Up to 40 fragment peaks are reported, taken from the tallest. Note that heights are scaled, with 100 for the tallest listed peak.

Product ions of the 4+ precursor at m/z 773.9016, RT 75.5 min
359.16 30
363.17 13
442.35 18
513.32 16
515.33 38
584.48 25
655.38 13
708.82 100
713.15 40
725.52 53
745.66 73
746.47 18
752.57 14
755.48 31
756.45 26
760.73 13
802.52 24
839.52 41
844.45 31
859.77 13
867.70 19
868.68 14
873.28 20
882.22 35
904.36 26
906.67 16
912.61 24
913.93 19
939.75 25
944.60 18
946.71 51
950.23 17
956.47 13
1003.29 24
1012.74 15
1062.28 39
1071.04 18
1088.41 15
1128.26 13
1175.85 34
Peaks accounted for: [(359.16, "y3"), (363.17, "y7²⁺"), (515.33, "y5"), (725.52, "y7"), (745.66, "y14²⁺"), (802.52, "b14²⁺"), (839.52, "y8"), (844.45, "b7"), (882.22, "y17²⁺"), (946.71, "y18²⁺"), (1003.29, "y19²⁺"), (1012.74, "b18-H2O²⁺"), (1062.28, "b19-H2O²⁺"), (1071.04, "b19²⁺"), (1088.41, "b9"), (1175.85, "b21-H2O²⁺")]
First choice: ILPEEDM[Oxidation]PFLEDGTPVELVLNPLGVPSR
Confidence in the match: 0.90
Could also be: none
Mass error: -0.5 ppm
Backbone bonds with an ion: 10 of 27

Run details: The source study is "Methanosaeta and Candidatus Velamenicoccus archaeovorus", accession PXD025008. Cleaved with trypsin. Setup: LTQ Orbitrap Velos, CID. Fragment masses are of low resolution, good to about 0.5 m/z.